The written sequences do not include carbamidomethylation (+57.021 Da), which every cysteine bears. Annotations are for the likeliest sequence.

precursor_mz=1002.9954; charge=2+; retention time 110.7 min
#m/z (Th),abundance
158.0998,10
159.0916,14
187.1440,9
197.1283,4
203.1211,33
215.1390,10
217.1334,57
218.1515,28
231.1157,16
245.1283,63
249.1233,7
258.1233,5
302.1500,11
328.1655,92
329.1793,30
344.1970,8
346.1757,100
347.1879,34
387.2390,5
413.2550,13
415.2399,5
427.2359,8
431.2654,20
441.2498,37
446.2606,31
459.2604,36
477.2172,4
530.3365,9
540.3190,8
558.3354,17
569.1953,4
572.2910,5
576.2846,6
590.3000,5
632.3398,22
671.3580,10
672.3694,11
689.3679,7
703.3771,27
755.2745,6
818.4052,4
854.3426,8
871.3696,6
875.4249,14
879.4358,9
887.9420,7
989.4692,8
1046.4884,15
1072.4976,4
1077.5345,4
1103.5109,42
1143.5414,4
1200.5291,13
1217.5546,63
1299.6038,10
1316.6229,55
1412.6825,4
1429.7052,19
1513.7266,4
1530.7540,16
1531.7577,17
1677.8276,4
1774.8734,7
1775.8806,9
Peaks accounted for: {"218.1515": "y2 +AK", "446.2606": "y4 +VE", "632.3398": "y5 +W", "703.3771": "y6 +A", "818.4052": "y7 +D", "875.4249": "y8 +G", "989.4692": "y9 +N", "1046.4884": "y10 +G", "1103.5109": "y11 +G", "1217.5546": "y12 +N", "1316.6229": "y13 +V", "1429.7052": "y14 +I", "1530.7540": "y15 +T", "1677.8276": "y16 +F", "1774.8734": "y17 +P", "887.9420": "y17²⁺", "231.1157": "b2 +MV", "328.1655": "b3 +P", "576.2846": "b5 +FT", "689.3679": "b6 +I", "329.1793": "y3-H2O", "1200.5291": "y12-NH3", "1299.6038": "y13-NH3", "1412.6825": "y14-NH3", "1513.7266": "y15-NH3", "879.4358": "y17-NH3²⁺", "671.3580": "b6-H2O", "203.1211": "a2", "187.1440": "TI-CO internal", "197.1283": "VP internal", "215.1390": "TI internal", "217.1334": "PF-CO internal", "245.1283": "PF internal", "249.1233": "FT internal", "258.1233": "AW internal", "344.1970": "VPF internal", "346.1757": "PFT internal", "459.2604": "PFTI internal", "672.3694": "PFTIVN internal", "159.0916": "immonium W", "1531.7577": "y15 isotope", "1775.8806": "y17 isotope"}
Best hit: MVPFTIVNGGNGDAWVEAK [0.99]
Theoretical neutral mass: 2003.9775 Da
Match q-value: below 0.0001
Protein: Chaperone protein DnaK (dnaK, Q5LWJ6)
Taxon: Ruegeria pomeroyi
Precursor neutral mass: 2003.976 Da
Order not shown by the fragments: M1-V2, V16-E17, A18-K19

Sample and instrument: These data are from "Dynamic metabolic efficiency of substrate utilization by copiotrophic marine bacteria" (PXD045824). Species listed for the study: Alteromonas macleodii and Ruegeria pomeroyi DSS-3. Conditions of this sample: strain: DSS-3; material: cells; medium: glucose + acetate. The protease used was trypsin. MS used: Orbitrap Fusion.